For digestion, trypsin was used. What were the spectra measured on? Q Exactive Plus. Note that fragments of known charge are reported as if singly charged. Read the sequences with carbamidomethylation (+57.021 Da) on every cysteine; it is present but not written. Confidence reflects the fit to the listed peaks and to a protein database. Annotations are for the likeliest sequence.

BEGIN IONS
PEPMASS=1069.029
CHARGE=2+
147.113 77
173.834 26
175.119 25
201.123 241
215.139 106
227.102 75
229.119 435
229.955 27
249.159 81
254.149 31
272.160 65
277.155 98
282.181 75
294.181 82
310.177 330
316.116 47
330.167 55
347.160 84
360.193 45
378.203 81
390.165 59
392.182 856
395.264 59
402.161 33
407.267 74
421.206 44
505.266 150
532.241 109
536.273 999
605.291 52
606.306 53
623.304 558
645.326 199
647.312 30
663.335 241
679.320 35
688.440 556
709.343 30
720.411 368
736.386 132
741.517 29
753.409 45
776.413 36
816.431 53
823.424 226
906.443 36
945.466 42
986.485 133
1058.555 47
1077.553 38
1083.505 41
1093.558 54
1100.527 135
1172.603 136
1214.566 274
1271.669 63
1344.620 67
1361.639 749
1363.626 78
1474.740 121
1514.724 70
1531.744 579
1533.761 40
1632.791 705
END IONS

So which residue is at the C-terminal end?
K, lysine.

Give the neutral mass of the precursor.
2136.043 Da, the result of (m/z minus 1.00728) times 2.

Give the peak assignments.
147.113 y1 +K | 310.177 y2 +Y | 536.273 y4 +PE | 623.304 y5 +S | 736.386 y6 +L | 823.424 y7 +S | 986.485 y8 +Y | 1100.527 y9 +N | 1214.566 y10 +N | 1361.639 y11 +F | 1531.744 y13 +GI | 1632.791 y14 +T | 229.119 b2 +DI | 392.182 b3 +Y | 505.266 b4 +I | 663.335 b6 +TG | 776.413 b7 +I | 421.206 y3-H2O | 605.291 y5-H2O | 1083.505 y9-NH3 | 1344.620 y11-NH3 | 645.326 b6-H2O | 201.123 a2 | 215.139 IT internal | 227.102 PE internal | 249.159 IY-CO internal | 254.149 ITG-H2O internal | 272.160 ITG internal | 277.155 IY internal | 360.193 YIT-H2O internal | 378.203 YIT internal | 390.165 PEY internal

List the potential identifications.
DIYITGIFNNYSLSPEYK
Confidence: very high

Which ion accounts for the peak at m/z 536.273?
m/z 536.273 is labelled y4, which refers to the last 4 residues (PEYK), charge 1+.